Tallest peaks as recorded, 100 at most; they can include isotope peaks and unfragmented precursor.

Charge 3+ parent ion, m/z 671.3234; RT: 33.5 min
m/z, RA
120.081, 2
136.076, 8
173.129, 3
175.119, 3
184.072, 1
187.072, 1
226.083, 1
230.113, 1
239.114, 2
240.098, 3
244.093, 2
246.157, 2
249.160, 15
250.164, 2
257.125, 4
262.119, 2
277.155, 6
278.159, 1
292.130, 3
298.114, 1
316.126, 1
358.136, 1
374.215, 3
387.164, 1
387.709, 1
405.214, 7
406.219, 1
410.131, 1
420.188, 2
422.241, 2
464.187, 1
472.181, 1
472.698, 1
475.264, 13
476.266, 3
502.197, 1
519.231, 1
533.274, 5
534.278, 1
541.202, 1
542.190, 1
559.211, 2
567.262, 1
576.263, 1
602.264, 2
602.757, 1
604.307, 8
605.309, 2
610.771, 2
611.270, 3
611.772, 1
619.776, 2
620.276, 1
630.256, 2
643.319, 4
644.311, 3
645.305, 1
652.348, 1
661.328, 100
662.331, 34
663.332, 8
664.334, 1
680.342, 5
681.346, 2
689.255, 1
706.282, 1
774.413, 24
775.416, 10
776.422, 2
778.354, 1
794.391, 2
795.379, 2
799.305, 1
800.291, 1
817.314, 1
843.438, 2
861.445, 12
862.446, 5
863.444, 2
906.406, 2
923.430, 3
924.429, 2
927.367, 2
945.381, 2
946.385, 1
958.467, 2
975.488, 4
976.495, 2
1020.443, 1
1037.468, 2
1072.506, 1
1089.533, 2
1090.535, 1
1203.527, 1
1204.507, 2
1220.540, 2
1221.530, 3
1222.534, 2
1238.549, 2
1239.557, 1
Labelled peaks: 175.119: y(1), 246.157: y(2), 374.215: y(3), 475.264: y(4), 604.307: y(5), 661.328: y(6), 774.413: y(7), 387.709: y(7)++, 861.445: y(8), 975.488: y(9), 1089.533: y(10), 277.155: b(2), 405.214: b(3), 533.274: b(4), 680.342: b(5), 794.391: b(6), 923.430: b(7), 1037.468: b(8), 1238.549: b(10), 643.319: y(6)-H2O, 843.438: y(8)-H2O, 958.467: y(9)-NH3, 1072.506: y(10)-NH3, 906.406: b(7)-NH3, 1020.443: b(8)-NH3, 1220.540: b(10)-H2O, 1221.530: b(10)-NH3, 249.160: a(2), 652.348: a(5), 187.072: int(GE), 226.083: int(NE-H2O), 230.113: int(TQ), 244.093: int(NE), 257.125: int(QQ), 262.119: int(FN), 292.130: int(YQ), 298.114: int(NNS-H2O), 316.126: int(NNS), 358.136: int(NEN), 420.188: int(YQQ), 472.181: int(NENN), 120.081: imm(F), 136.076: imm(Y), 250.164: a(2) isotope, 278.159: b(2) isotope, 406.219: b(3) isotope, 476.266: y(4) isotope, 534.278: b(4) isotope, 605.309: y(5) isotope, 662.331: y(6) isotope, 663.332: y(6) 2nd isotope, 664.334: y(6) 3rd isotope, 681.346: b(5) isotope, 775.416: y(7) isotope, 776.422: y(7) 2nd isotope, 862.446: y(8) isotope, 863.444: y(8) 2nd isotope, 924.429: b(7) isotope, 976.495: y(9) isotope, 1090.535: y(10) isotope, 1222.534: b(10)-NH3 isotope, 1239.557: b(10) isotope
Match: LYQQFNENNSIGETQAR
Assignment confidence: firm
Next best: none close
Calculated monoisotopic mass: 2010.9395 Da
Precursor mass error: +4.4 ppm
Share of listed intensity explained: 85%
Bond coverage: 15 of 16
Source protein: 1-phosphatidylinositol 4,5-bisphosphate phosphodiesterase zeta-1 (PLCZ1, Q86YW0)
Precursor neutral mass: 2010.948 Da

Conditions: The sample was taken from Homo sapiens. The proteins had been digested by trypsin. Fragmentation type: HCD.